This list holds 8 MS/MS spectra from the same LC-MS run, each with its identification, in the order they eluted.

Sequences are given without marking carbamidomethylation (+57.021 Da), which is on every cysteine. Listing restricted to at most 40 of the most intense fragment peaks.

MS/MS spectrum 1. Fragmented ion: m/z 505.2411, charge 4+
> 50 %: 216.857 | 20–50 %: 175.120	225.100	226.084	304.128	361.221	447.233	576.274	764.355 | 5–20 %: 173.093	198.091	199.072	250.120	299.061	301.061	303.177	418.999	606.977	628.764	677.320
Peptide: KAESSLKEDEHSTEGNTR (confidence 90%)
Modified residues: none | Protein's organism: Bos taurus
Peak identities:
y(1)	175.120
y(4)	447.233
y(5)	576.274
y(11)-H2O(2+)	628.764
y(6)	677.320
y(7)	764.355

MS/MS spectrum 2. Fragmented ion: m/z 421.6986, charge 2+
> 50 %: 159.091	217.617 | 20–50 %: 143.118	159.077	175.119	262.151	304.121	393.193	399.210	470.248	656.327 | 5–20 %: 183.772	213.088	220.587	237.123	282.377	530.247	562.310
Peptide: GEWAHSR (confidence 99%)
Modified residues: none | Protein's organism: Bos taurus
Peak identities:
a(2)	159.077
immonium W	159.091
y(1)	175.119
y(2)	262.151
y(6)(2+)	393.193
y(3)	399.210
y(4)	470.248
y(5)	656.327

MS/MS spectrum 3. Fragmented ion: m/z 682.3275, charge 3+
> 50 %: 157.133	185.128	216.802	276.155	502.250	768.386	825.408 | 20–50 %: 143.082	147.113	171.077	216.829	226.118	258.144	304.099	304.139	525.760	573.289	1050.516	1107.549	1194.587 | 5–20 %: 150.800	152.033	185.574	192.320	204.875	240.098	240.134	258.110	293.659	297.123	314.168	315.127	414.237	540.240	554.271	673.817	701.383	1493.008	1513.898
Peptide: ALEQKDEASEQDKAPEEK (confidence 90%)
Modified residues: none | Protein's organism: Bos taurus
Peak identities:
y(1)	147.113
a(2)	157.133
b(2)	185.128
y(2)-H2O	258.144
y(2)	276.155
b(3)	314.168
y(4)	502.250
y(5)	573.289
y(6)	701.383

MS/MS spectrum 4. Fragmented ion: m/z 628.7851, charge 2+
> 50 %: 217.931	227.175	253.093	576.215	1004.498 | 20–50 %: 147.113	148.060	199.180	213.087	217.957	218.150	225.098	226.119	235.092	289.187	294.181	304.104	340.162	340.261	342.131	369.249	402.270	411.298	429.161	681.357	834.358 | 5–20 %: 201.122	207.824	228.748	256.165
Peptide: IIDPQNPDESE (confidence 90%)
Modified residues: none | Protein's organism: Bos taurus
Peak identities:
y(1)	148.060
a(2)	199.180
b(2)	227.175
y(2)	235.092
PQN internal	340.162
PDE internal	342.131
PDES internal	429.161
y(5)	576.215
b(6)	681.357

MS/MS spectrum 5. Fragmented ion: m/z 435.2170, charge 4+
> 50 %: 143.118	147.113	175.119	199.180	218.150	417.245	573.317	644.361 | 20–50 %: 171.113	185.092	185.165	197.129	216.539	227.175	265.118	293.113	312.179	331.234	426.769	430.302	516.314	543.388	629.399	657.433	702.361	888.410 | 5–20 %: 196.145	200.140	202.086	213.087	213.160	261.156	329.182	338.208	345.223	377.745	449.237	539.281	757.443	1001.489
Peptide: VAVDSQHLFEYHHR (confidence 90%)
Modified residues: none | Protein's organism: Bos taurus
Peak identities:
a(2)	143.118
b(2)	171.113
y(1)	175.119
y(2)	312.179
y(3)	449.237
y(6)	888.410
y(7)	1001.489
Probable second peptide in the scan: DPNIVIAK, charge 2, m/z 435.26; its peaks: y(1) 147.113, b(2) 213.087, y(2) 218.150, y(3) 331.234, y(4) 430.302, b(5) 539.281, y(5) 543.388, y(6) 657.433

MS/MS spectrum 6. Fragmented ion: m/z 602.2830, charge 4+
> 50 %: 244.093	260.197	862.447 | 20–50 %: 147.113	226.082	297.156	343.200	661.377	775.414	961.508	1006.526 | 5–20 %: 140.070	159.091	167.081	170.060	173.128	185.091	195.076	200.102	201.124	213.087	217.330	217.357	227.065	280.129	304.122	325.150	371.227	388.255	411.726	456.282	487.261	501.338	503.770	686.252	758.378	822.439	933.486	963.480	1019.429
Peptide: (pyro)-QTEDSLANEHDHLASKEEELK (confidence 90%)
Modified residues: cyclisation to pyroglutamate on the N-terminus | Protein's organism: Bos taurus
Peak identities:
y(1)	147.113
a(2)	185.091
b(2)-H2O	195.076
b(2)	213.087
y(2)	260.197
y(3)-H2O	371.227
y(6)	775.414
y(7)	862.447
y(8)	933.486

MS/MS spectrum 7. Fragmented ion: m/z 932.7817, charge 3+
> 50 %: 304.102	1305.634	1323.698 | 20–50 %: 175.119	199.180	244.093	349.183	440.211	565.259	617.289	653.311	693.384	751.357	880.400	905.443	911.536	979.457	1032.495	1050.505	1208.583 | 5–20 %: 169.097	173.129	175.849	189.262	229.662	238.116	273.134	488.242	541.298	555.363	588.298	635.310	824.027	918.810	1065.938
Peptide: TSGELFAQAPVDQFPGTAVESVTDSSR (confidence 90%)
Modified residues: none | Protein's organism: Bos taurus
Peak identities:
AP internal	169.097
y(1)	175.119
DQ internal	244.093
y(3)	349.183
b(5)	488.242
y(5)	565.259
b(6)-H2O	617.289
b(6)	635.310
y(13)(2+)	653.311
y(7)	751.357
y(8)	880.400
b(9)	905.443
y(9)	979.457
y(10)-H2O	1032.495
y(10)	1050.505
y(12)	1208.583
y(13)	1305.634

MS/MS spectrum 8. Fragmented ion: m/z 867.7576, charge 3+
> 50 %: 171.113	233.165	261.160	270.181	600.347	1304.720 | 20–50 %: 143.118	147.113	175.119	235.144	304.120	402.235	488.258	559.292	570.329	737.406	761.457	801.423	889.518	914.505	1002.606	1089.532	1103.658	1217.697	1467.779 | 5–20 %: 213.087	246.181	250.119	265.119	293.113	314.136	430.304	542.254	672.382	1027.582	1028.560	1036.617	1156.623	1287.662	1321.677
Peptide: IFYPDTVEEWLEENVHPSLQR (confidence 90%)
Modified residues: none | Protein's organism: Bos taurus
Peak identities:
y(1)	175.119
a(2)	233.165
b(2)	261.160
PDT internal	314.136
y(5)	600.347
y(6)	737.406
y(18)(2+)	1089.532
y(11)	1321.677

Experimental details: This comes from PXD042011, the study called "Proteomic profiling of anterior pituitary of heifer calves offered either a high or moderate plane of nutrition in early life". The sample comes from Bos taurus. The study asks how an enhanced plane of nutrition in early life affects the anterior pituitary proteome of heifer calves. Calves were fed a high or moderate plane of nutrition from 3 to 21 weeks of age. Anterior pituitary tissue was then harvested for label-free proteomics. Frozen pituitary tissue was bead-homogenised and the protein extracted, then digested with the PreOmics iST kit. Label-free LC-MS/MS used an M-Class UPLC coupled to a Q Exactive HF-X in random order. Proteins were quantified with MaxQuant. Recorded for this sample: material: anterior pituitary; time: 21 weeks of age. Cleaved with trypsin. The peptide ions were fragmented by HCD.